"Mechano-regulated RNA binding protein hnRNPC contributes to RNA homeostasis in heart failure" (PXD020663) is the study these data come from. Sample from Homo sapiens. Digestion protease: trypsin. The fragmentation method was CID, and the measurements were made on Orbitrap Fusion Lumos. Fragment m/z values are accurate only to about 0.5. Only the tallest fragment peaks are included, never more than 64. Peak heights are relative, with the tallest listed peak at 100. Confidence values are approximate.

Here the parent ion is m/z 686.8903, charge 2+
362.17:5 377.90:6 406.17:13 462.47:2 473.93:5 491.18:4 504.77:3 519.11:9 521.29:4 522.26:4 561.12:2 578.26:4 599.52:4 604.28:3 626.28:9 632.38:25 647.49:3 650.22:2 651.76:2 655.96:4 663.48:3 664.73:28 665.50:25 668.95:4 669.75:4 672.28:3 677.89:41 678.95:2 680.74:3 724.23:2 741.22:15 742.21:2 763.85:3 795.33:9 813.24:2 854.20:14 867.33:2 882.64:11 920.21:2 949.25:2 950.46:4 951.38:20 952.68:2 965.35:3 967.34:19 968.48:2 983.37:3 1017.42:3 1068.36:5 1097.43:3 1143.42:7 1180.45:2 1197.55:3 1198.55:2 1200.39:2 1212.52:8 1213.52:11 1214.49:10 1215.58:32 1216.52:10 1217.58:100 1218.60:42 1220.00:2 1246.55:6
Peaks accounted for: 406.17: b1 | 519.11: b2 | 561.12: y5-NH3 | 578.26: y5 | 604.28: a3 | 632.38: b3 | 677.89: precursor-H2O++ | 724.23: y6-NH3 | 741.22: y6 | 742.21: y6 13C | 795.33: b4 | 854.20: y7 | 882.64: b5 | 950.46: y8-NH3 | 965.35: b6-H2O | 967.34: y8 | 968.48: y8 13C | 983.37: b6 | 1097.43: b7 | 1180.45: b8-H2O
Sequence: [+304.2071]-TLIYSTNTR - 0.99
Modifications: a TMTpro tag on the N-terminus
Elemental formula: C54[13C]7H102N14[15N]2O19
Theoretical neutral mass: 1371.7683 Da
Error: -1.6 ppm
Share of listed intensity explained: 32%
Bonds covered: 7 of 8
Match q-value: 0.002
Source protein: Immunoglobulin lambda variable 8-61 (IGLV8-61, A0A075B6I0)
Neutral mass: 1371.766 Da
Order not fixed by the main ion series: T8-R9